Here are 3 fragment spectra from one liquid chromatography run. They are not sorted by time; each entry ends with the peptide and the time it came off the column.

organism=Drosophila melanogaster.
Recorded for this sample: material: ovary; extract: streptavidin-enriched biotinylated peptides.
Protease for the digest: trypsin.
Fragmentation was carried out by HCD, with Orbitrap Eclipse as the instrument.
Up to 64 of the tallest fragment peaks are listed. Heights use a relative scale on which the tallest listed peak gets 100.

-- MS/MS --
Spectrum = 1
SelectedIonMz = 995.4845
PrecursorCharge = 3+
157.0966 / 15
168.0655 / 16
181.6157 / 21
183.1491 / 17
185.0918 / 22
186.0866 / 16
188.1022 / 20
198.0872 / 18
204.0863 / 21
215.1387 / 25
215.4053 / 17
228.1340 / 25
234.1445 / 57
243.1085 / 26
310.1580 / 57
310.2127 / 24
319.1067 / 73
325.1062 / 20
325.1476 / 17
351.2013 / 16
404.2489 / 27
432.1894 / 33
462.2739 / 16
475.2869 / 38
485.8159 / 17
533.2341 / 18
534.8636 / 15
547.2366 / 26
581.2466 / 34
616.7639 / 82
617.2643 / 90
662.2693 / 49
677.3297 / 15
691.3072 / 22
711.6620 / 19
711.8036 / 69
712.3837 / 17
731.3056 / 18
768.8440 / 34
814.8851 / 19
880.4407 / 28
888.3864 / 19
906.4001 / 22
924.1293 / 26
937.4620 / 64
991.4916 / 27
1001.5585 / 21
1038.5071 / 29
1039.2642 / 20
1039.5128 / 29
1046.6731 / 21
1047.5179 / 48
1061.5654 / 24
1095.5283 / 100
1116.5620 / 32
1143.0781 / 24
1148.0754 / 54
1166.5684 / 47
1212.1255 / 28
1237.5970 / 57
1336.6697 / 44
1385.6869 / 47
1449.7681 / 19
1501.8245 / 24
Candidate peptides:
- (+57.02)-NM(+15.99)ITGTSQADC(+57.02)AVLIVAAGTGEFEAGISK 85%
Annotated peaks: y(2) = 234.14 | b(2) = 319.11 | y(4) = 404.25 | b(3) = 432.19 | y(5) = 475.29 | b(4) = 533.23 | b(6) = 691.31 | y(8) = 880.44 | b(8)-H2O = 888.39 | b(8) = 906.40 | y(9) = 937.46 | y(10) = 1038.51 | y(10) isotope = 1039.51 | y(11) = 1095.53 | y(12) = 1166.57 | y(13) = 1237.60 | y(14) = 1336.67 | y(15) = 1449.77
RT (min): 58.6

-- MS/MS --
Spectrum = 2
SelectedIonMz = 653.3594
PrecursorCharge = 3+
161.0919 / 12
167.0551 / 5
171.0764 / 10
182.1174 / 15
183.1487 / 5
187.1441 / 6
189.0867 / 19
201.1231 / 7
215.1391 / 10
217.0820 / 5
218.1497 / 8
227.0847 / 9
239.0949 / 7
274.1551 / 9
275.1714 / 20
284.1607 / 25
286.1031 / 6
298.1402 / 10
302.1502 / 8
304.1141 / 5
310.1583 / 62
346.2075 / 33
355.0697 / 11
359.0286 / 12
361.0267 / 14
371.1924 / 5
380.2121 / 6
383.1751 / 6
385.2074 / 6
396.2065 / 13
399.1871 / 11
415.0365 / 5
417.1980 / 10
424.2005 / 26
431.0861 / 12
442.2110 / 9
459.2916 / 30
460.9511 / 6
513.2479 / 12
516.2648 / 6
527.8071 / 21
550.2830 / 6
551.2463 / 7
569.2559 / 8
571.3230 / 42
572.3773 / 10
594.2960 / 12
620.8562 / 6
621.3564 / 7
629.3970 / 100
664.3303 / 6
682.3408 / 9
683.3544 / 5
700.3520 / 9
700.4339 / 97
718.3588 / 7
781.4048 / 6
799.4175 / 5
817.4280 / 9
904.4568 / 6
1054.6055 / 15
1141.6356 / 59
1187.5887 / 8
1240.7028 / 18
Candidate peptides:
- STLTDSLVSK(+226.08)AGIIAGAK 90%
Annotated peaks: a(2) = 161.09 | b(2)-H2O = 171.08 | internal TL-CO = 187.14 | b(2) = 189.09 | y(2)-NH3 = 201.12 | internal TL = 215.14 | internal TD = 217.08 | y(2) = 218.15 | y(3) = 275.17 | b(3)-H2O = 284.16 | internal TDS-H2O = 286.10 | internal TDS = 304.11 | y(4) = 346.21 | b(4)-H2O = 385.21 | internal LTDS = 417.20 | internal SK(+226.08)-H2O = 424.20 | internal SK(+226.08) = 442.21 | y(5) = 459.29 | internal SK(+226.08)A = 513.25 | y(9)^2 = 527.81 | y(10)^2 = 571.32 | y(6) = 572.38 | y(11)^2 = 620.86 | y(11)^2 isotope = 621.36 | y(7) = 629.40 | b(7)-H2O = 700.35 | y(8) = 700.43 | b(7) = 718.36 | b(8)-H2O = 799.42 | b(8) = 817.43 | b(9) = 904.46 | y(9) = 1054.61 | y(10) = 1141.64 | y(11) = 1240.70
RT (min): 59.2

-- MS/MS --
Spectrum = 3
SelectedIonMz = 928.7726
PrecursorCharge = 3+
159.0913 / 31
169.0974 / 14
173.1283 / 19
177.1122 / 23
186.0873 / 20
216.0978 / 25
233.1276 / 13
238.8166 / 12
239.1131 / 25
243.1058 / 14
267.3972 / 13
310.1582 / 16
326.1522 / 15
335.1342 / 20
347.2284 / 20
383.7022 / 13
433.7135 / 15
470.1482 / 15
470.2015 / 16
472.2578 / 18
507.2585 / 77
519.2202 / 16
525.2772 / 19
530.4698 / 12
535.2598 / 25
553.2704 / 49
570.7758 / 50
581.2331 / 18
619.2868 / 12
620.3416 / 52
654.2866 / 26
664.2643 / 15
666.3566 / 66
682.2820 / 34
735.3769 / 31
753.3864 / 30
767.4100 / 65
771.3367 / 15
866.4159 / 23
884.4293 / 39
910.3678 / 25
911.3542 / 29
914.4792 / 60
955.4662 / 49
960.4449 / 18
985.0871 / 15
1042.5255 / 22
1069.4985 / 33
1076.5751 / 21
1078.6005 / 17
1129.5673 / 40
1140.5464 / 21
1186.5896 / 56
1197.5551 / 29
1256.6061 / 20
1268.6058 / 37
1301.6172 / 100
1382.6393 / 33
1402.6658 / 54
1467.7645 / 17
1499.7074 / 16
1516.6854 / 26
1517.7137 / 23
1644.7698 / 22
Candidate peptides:
- HTGSGILSMANAGANTN(+0.98)GSQFFIC(+57.02)TVK 99%
Annotated peaks: internal AN = 186.09 | internal NT = 216.10 | b(2) = 239.11 | y(3) = 347.23 | b(9)-H2O^2 = 433.71 | y(4) = 507.26 | a(6) = 525.28 | b(11)^2 = 535.26 | b(6) = 553.27 | b(12)^2 = 570.78 | y(5) = 620.34 | b(7) = 666.36 | b(8)-H2O = 735.38 | b(8) = 753.39 | y(6) = 767.41 | b(9)-H2O = 866.42 | b(9) = 884.43 | y(7) = 914.48 | b(10) = 955.47 | y(8) = 1042.53 | b(11) = 1069.50 | y(9) = 1129.57 | b(12) = 1140.55 | y(10) = 1186.59 | b(13) = 1197.56 | b(14) = 1268.61 | y(11) = 1301.62 | b(15) = 1382.64 | y(12) = 1402.67 | y(15) = 1644.77
RT (min): 47.3